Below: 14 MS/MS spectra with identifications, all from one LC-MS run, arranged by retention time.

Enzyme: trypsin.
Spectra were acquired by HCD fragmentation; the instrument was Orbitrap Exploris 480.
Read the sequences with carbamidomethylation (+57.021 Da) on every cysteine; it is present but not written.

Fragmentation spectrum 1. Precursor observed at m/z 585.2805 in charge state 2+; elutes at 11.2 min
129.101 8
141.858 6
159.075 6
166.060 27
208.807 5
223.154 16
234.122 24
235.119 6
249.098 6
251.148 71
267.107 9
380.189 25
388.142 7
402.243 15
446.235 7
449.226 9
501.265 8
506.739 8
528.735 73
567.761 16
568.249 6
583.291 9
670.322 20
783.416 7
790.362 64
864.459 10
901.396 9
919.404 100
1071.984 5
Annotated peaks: [(223.15, "a2"), (249.10, "internal HE-H2O"), (251.15, "b2"), (267.11, "internal HE"), (380.19, "b3"), (402.24, "y3"), (528.74, "y9 2+"), (790.36, "y7"), (901.40, "y8-H2O"), (919.40, "y8")]
Putative peptide: LHEGESDLNR
How sure: 90%
Molecular formula: C47H76N16O19
Theoretical neutral mass: 1168.5473 Da
Backbone bonds with an ion: 4 of 9
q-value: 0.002

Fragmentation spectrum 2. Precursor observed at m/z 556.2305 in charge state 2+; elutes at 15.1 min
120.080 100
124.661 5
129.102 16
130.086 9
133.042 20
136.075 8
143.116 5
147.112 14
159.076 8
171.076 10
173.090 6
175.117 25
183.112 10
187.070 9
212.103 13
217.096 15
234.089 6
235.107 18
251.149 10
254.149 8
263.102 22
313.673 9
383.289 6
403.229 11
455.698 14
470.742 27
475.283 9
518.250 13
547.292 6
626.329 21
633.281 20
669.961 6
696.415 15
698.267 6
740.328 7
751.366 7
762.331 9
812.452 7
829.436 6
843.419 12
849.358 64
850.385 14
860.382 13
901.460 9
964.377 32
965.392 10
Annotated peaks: [(120.08, "imm. F"), (175.12, "y1"), (235.11, "a2"), (263.10, "b2"), (403.23, "y3"), (518.25, "y4"), (633.28, "y5"), (762.33, "y6"), (849.36, "y7"), (964.38, "y8")]
Putative peptide: FDSEDDVER
How sure: 99%
Molecular formula: C45H66N12O21
Theoretical neutral mass: 1110.4465 Da
Backbone bonds with an ion: 7 of 8
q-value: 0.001

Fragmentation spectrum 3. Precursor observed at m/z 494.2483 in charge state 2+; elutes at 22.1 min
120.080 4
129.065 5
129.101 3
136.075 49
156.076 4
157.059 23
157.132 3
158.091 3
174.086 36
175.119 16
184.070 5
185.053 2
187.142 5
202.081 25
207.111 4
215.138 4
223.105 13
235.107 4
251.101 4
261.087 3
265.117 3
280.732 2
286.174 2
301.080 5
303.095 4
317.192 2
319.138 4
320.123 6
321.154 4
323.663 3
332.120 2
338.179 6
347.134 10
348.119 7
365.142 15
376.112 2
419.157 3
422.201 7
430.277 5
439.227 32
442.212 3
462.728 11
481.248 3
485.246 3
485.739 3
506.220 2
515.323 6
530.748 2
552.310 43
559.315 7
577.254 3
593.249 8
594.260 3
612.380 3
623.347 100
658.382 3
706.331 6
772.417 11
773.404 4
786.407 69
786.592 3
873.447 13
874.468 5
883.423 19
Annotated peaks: [(136.08, "imm. Y"), (158.09, "y1-NH3"), (174.09, "a2"), (175.12, "y1"), (184.07, "b2-H2O"), (185.05, "b2-NH3"), (187.14, "internal IT-CO"), (202.08, "b2"), (207.11, "internal YA-CO"), (215.14, "internal IT"), (223.11, "internal SY-CO"), (235.11, "internal YA"), (251.10, "internal SY"), (265.12, "internal TY"), (286.17, "internal AIT"), (321.15, "y2-NH3"), (338.18, "y2"), (347.13, "b3-H2O"), (348.12, "b3-NH3"), (365.14, "b3"), (419.16, "b4-NH3"), (422.20, "y3-NH3"), (439.23, "y3"), (485.25, "p-H2O 2+"), (485.74, "p-NH3 2+"), (552.31, "y4"), (623.35, "y5"), (786.41, "y6"), (873.45, "y7")]
Putative peptide: NSYAITYR
How sure: 99%
Molecular formula: C44H66N12O14
Theoretical neutral mass: 986.4821 Da
Backbone bonds with an ion: 7 of 7
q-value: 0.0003

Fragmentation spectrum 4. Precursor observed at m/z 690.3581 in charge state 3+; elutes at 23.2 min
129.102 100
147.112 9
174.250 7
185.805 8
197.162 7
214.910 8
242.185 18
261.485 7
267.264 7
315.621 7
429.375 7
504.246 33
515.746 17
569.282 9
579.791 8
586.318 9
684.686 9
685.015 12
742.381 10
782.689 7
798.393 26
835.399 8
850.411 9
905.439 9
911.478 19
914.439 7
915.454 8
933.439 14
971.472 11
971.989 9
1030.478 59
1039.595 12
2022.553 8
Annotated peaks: [(129.10, "y1-H2O"), (147.11, "y1"), (242.19, "b2"), (504.25, "y4"), (515.75, "y9 2+"), (579.79, "y10 2+"), (586.32, "b5"), (684.69, "p-NH3 3+"), (685.02, "p-NH3 3+ isotope"), (742.38, "y13 2+"), (798.39, "b7"), (905.44, "y16-H2O 2+"), (911.48, "b8"), (914.44, "y16 2+"), (933.44, "y8"), (1030.48, "y9")]
Putative peptide: KLETNPDIKPSNVEPMEK
How sure: 90%
Molecular formula: C89H149N23O31S
Theoretical neutral mass: 2068.0511 Da
Backbone bonds with an ion: 8 of 17
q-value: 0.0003

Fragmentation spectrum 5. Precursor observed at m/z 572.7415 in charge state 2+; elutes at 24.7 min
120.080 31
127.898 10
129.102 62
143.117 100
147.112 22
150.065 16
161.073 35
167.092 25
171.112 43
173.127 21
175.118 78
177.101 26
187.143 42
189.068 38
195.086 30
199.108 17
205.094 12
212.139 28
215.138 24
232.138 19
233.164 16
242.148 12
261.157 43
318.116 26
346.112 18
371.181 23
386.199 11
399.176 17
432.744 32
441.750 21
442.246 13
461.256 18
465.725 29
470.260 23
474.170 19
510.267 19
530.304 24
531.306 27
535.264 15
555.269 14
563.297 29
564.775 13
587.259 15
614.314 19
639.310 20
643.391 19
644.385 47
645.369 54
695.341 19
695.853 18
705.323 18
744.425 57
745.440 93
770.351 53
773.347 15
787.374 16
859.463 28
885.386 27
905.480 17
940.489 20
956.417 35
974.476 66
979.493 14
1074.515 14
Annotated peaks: [(161.07, "a2"), (175.12, "y1"), (189.07, "b2"), (510.27, "y4"), (639.31, "y5"), (770.35, "y6"), (885.39, "y7"), (956.42, "y8")]
Putative peptide: GMADMETAYR
How sure: 99%
Molecular formula: C46H73N13O17S2
Theoretical neutral mass: 1143.4689 Da
Backbone bonds with an ion: 6 of 9
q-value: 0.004

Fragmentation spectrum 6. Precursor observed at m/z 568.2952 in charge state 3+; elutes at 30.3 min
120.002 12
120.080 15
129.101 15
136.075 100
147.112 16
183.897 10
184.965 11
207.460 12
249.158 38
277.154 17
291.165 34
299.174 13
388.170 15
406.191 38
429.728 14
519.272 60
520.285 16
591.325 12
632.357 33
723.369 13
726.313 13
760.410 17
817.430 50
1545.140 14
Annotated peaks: [(129.10, "y1-H2O"), (136.08, "imm. Y"), (147.11, "y1"), (249.16, "a2"), (277.15, "b2"), (291.17, "y3"), (406.19, "y4"), (519.27, "y5"), (632.36, "y6"), (760.41, "y8"), (817.43, "y9")]
Putative peptide: YLGGHGTSLGGAIIDSGK
How sure: 90%
Molecular formula: C74H119N21O25
Theoretical neutral mass: 1701.8686 Da
Backbone bonds with an ion: 8 of 17
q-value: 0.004

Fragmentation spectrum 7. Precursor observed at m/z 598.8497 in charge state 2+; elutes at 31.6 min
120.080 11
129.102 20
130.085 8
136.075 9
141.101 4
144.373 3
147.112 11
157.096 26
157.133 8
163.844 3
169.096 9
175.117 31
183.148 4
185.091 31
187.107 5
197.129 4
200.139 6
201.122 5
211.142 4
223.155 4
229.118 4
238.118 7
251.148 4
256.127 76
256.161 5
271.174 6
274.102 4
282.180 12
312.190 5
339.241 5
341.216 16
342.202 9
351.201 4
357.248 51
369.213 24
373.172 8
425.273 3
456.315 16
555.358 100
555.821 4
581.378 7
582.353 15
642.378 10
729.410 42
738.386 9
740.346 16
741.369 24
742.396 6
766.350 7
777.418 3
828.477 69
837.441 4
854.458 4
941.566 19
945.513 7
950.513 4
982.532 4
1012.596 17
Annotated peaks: [(129.10, "y1-H2O"), (130.09, "y1-NH3"), (141.10, "internal PA-CO"), (147.11, "y1"), (157.10, "a2"), (169.10, "internal PA"), (183.15, "internal PL-CO"), (185.09, "b2"), (187.11, "internal VS"), (197.13, "internal VP"), (211.14, "internal PL"), (238.12, "b3-H2O"), (256.13, "b3"), (274.10, "internal SAD"), (282.18, "internal PAI"), (341.22, "a4"), (351.20, "b4-H2O"), (357.25, "y3"), (369.21, "b4"), (373.17, "internal VSAD"), (456.32, "y4"), (642.38, "y6"), (729.41, "y7"), (741.37, "b8"), (828.48, "y8"), (941.57, "y9"), (1012.60, "y10")]
Putative peptide: SPAIVSADVPLK
How sure: 99%
Molecular formula: C54H93N13O17
Theoretical neutral mass: 1195.6812 Da
Backbone bonds with an ion: 8 of 11
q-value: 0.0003

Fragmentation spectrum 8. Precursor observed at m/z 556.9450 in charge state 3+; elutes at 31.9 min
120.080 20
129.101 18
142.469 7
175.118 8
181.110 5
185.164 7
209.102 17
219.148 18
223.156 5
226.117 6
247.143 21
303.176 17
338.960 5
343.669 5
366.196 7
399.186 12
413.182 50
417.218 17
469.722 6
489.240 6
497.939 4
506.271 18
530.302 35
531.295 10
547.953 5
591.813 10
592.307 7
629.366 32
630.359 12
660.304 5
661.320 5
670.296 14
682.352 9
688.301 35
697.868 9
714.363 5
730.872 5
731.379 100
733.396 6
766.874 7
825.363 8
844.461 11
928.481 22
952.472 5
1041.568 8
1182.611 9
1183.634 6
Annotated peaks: [(120.08, "imm. F"), (175.12, "y1"), (181.11, "a2"), (209.10, "b2"), (226.12, "internal PQ"), (366.20, "y6 2+"), (413.18, "b8 2+"), (469.72, "b9 2+"), (489.24, "y4-NH3"), (506.27, "y4"), (660.30, "a7"), (670.30, "b7-H2O"), (688.30, "b7"), (714.36, "y6-NH3"), (730.87, "y13 2+"), (731.38, "y6"), (825.36, "b8"), (844.46, "y7")]
Putative peptide: HASGTSFHLPQPSFR
How sure: 90%
Molecular formula: C75H109N23O21
Theoretical neutral mass: 1667.8168 Da
Backbone bonds with an ion: 6 of 14
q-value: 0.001

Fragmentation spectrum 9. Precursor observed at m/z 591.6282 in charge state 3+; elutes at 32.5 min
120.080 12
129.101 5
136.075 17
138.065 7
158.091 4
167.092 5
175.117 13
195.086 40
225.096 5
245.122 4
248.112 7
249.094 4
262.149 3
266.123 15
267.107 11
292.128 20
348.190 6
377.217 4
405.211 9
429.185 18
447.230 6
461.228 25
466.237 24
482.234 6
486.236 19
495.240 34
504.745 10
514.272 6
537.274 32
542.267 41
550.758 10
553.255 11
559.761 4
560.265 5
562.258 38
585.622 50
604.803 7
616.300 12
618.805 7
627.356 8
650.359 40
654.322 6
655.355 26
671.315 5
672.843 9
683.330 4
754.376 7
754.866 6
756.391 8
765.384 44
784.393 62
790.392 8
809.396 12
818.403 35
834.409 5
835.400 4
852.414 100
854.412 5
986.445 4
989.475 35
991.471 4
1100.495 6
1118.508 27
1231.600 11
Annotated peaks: [(120.08, "imm. F"), (136.08, "imm. Y"), (158.09, "y1-NH3"), (167.09, "a2"), (175.12, "y1"), (195.09, "b2"), (225.10, "internal HS"), (245.12, "y2-NH3"), (248.11, "b3-H2O"), (262.15, "y2"), (266.12, "b3"), (267.11, "internal EH"), (292.13, "internal GAY"), (348.19, "internal AYL"), (405.21, "internal GAYL"), (429.19, "b4"), (461.23, "b8 2+"), (466.24, "y4"), (486.24, "y9-H2O 2+"), (495.24, "y9 2+"), (504.75, "b9 2+"), (514.27, "a5"), (537.27, "y5"), (542.27, "b5"), (550.76, "y10-H2O 2+"), (553.26, "b10-H2O 2+"), (559.76, "y10 2+"), (560.27, "y10 2+ isotope"), (562.26, "b10 2+"), (585.62, "p-H2O 3+"), (616.30, "y11 2+"), (618.81, "b11 2+"), (627.36, "a6"), (650.36, "y6"), (654.32, "b12 2+"), (655.36, "b6"), (672.84, "y12 2+"), (754.38, "y13 2+"), (765.38, "y7"), (784.39, "b7"), (809.40, "y15-H2O 2+"), (818.40, "y15 2+"), (834.41, "y8-H2O"), (852.41, "y8"), (989.48, "y9"), (1100.50, "y10-H2O"), (1118.51, "y10"), (1231.60, "y11")]
Putative peptide: HGAYLIEHSDLAGFSR
How sure: 99%
Molecular formula: C79H117N23O24
Theoretical neutral mass: 1771.8642 Da
Backbone bonds with an ion: 14 of 15
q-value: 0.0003

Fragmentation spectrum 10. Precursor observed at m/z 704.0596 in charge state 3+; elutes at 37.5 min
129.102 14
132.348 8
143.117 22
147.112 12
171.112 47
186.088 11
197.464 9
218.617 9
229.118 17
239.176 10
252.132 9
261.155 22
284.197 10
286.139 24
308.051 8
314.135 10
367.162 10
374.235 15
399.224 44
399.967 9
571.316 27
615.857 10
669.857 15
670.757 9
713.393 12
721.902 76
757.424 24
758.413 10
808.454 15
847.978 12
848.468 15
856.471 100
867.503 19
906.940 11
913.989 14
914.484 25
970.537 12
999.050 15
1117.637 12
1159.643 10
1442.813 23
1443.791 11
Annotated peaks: [(129.10, "y1-H2O"), (143.12, "a2"), (147.11, "y1"), (171.11, "b2"), (229.12, "internal LD"), (261.16, "y2"), (284.20, "b3"), (286.14, "internal GLD"), (314.14, "internal DPT"), (374.24, "y3"), (399.22, "b4"), (713.39, "y13-NH3 2+"), (721.90, "y13 2+"), (757.42, "y14 2+"), (847.98, "y16-NH3 2+"), (856.47, "y16 2+"), (867.50, "y8"), (913.99, "y17 2+"), (914.48, "y17 2+ isotope"), (970.54, "y18 2+"), (999.05, "y19 2+"), (1117.64, "y10"), (1442.81, "y13")]
Putative peptide: LGLDPTAPDIHLGHTVVLNK
How sure: 99%
Molecular formula: C95H156N26O28
Theoretical neutral mass: 2109.1582 Da
Backbone bonds with an ion: 11 of 19
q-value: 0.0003

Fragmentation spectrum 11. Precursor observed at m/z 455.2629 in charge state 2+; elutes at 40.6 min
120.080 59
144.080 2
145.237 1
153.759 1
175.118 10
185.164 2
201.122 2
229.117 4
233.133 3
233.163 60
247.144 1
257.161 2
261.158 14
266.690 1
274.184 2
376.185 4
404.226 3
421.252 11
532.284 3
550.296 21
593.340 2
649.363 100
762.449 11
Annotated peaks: [(120.08, "imm. F"), (175.12, "y1"), (201.12, "internal VE-CO"), (229.12, "internal VE"), (233.16, "a2"), (247.14, "internal FV"), (257.16, "y2-NH3"), (261.16, "b2"), (274.18, "y2"), (376.19, "internal VEF"), (404.23, "y3-NH3"), (421.25, "y3"), (532.28, "y4-H2O"), (550.30, "y4"), (649.36, "y5"), (762.45, "y6")]
Putative peptide: FIVEFVR
How sure: 99%
Molecular formula: C45H68N10O10
Theoretical neutral mass: 908.5120 Da
Backbone bonds with an ion: 6 of 6
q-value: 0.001

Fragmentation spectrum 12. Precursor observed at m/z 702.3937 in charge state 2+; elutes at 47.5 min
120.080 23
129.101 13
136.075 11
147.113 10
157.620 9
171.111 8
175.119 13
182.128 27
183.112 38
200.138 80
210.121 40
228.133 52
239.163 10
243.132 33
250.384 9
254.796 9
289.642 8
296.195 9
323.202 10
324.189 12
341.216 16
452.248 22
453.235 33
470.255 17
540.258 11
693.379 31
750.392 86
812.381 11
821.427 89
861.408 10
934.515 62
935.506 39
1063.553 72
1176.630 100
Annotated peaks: [(136.08, "imm. Y"), (175.12, "y1"), (200.14, "a2"), (210.12, "b2-H2O"), (228.13, "b2"), (243.13, "internal IE"), (323.20, "b3-H2O"), (324.19, "b3-NH3"), (341.22, "b3"), (452.25, "b4-H2O"), (453.24, "b4-NH3"), (470.26, "b4"), (540.26, "y4"), (693.38, "p-H2O 2+"), (750.39, "y6"), (821.43, "y7"), (934.52, "y8"), (1063.55, "y9"), (1176.63, "y10")]
Putative peptide: QVIEIAPLAYMR
How sure: 90%
Molecular formula: C64H106N16O17S
Theoretical neutral mass: 1402.7643 Da
Backbone bonds with an ion: 7 of 11
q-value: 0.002

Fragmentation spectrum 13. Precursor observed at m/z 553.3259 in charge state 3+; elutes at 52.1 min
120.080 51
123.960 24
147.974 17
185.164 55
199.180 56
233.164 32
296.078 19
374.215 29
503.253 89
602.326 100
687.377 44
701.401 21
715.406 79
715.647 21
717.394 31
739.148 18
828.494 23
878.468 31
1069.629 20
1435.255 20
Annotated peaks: [(120.08, "imm. F"), (185.16, "a2"), (374.22, "y3"), (503.25, "y4"), (602.33, "y5"), (715.41, "y6"), (717.39, "b7"), (828.49, "y7"), (1069.63, "y10")]
Putative peptide: VLFTQAGLLLVEQAR
How sure: 99%
Molecular formula: C76H128N20O21
Theoretical neutral mass: 1656.9563 Da
Backbone bonds with an ion: 7 of 14
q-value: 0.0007

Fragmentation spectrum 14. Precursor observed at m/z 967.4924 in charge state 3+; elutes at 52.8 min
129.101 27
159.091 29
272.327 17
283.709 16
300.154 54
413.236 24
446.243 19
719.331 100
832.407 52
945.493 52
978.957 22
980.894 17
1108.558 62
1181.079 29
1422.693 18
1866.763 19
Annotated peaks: [(159.09, "imm. W"), (300.15, "b3"), (413.24, "b4"), (719.33, "y7"), (832.41, "y8"), (945.49, "y9"), (1108.56, "y10"), (1422.69, "y12")]
Putative peptide: DALLKPPVWQEGGSWQYLLGTDDVGR
How sure: 90%
Molecular formula: C132H198N34O40
Theoretical neutral mass: 2899.4505 Da
Backbone bonds with an ion: 7 of 25
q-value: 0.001